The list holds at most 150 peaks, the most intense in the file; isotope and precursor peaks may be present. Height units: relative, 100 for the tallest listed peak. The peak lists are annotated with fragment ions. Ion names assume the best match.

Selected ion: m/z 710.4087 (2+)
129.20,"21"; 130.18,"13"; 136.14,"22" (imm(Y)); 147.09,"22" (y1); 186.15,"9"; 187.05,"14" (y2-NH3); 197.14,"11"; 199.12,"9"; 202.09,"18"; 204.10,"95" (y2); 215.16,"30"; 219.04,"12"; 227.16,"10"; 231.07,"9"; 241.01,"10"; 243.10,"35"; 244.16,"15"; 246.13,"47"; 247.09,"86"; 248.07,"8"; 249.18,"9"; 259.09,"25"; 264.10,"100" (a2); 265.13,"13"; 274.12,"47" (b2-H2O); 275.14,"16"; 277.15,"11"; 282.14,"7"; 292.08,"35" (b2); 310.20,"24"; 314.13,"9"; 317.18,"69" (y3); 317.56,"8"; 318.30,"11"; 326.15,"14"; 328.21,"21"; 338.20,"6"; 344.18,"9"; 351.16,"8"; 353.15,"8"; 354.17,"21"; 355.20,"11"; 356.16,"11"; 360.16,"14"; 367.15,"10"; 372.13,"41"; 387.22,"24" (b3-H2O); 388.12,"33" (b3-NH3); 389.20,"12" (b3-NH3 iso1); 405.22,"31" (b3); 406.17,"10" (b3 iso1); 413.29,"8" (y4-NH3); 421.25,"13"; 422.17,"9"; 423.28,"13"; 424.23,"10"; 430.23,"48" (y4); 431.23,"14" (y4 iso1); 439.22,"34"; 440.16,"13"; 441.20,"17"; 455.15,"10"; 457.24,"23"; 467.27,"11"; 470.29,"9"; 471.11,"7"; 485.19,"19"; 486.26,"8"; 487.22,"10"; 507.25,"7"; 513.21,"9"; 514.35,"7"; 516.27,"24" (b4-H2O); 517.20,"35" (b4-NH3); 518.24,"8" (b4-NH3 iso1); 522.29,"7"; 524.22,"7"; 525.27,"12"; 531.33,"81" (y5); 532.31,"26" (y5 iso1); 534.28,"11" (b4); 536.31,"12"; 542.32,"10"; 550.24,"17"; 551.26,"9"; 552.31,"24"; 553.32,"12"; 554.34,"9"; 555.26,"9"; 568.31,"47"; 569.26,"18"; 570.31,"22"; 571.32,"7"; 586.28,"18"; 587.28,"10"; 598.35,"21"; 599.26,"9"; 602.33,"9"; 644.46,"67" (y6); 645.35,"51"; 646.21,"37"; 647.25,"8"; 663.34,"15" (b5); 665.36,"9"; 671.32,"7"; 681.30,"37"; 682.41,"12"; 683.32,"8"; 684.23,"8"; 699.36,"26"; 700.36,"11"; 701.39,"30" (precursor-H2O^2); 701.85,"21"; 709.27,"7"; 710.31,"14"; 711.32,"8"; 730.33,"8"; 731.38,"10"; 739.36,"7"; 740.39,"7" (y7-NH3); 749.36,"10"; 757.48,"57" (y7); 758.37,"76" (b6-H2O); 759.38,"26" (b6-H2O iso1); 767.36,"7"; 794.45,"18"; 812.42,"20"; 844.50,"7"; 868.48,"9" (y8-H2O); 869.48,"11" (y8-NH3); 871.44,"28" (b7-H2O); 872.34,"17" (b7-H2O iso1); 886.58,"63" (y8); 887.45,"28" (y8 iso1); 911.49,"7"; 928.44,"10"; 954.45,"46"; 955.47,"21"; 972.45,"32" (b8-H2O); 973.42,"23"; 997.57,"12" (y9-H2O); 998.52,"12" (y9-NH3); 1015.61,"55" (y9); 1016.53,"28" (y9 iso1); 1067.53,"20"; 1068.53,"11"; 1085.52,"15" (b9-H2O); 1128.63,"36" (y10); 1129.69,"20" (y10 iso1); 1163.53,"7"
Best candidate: QYLEELLTLLGK (0.99)
Elemental formula: C66H110N14O20
Calculated monoisotopic mass: 1418.8021 Da
Share of listed intensity explained: 46%
Cleavages seen: 10 of 11
Protein match: DUF4351 domain-containing protein (Tery_3289, Q10ZC5)
Taxon: Trichodesmium erythraeum
Observed mass: 1418.803 Da
Residues the ladder does not order: Q1-Y2

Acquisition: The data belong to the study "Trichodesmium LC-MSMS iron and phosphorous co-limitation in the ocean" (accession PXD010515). The biological source of the sample is Trichodesmium erythraeum IMS101. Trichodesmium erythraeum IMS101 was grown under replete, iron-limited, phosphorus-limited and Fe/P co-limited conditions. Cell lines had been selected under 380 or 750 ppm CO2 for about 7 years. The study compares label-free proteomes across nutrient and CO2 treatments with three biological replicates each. Sample details: strain: IMS101. The peptides come from proteins digested with trypsin. Mass spectrometer: Orbitrap Fusion. MS2 resolution: low (0.5 m/z tolerance).